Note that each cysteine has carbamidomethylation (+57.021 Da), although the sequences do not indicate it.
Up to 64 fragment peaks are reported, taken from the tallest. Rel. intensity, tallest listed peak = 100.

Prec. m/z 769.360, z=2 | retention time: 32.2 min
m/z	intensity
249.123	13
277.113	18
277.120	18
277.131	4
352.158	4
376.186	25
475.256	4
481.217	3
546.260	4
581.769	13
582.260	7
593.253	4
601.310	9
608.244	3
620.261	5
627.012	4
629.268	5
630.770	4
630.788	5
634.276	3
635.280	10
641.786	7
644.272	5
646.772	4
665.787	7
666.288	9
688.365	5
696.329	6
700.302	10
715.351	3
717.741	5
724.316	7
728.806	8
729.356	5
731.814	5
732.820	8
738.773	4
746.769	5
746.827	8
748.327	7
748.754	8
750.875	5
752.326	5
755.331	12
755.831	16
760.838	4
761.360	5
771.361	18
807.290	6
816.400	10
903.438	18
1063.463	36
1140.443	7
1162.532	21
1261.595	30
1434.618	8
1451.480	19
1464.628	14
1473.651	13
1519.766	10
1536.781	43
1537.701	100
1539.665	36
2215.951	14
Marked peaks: 249.123 -> a2, 277.120 -> b2, 376.186 -> b3, 475.256 -> b4, 581.769 -> y10²⁺, 601.310 -> y5, 635.280 -> b5, 646.772 -> b11²⁺, 760.838 -> p-NH3²⁺, 816.400 -> y7, 903.438 -> y8, 1063.463 -> y9, 1162.532 -> y10, 1261.595 -> y11, 1537.701 -> p
Assignment: FEVVCSSQHMSVK
Estimated confidence: 99%
Formula: C65H104N18O21S2
Theoretical neutral mass: 1536.7065 Da
Bonds covered: 7 of 12
Observed mass: 1536.705 Da

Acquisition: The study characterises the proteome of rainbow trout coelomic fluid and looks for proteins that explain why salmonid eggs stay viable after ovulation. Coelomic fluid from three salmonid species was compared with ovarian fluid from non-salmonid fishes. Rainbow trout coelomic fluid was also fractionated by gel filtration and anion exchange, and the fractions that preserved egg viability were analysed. Proteins were digested with trypsin. The instrument was timsTOF Pro.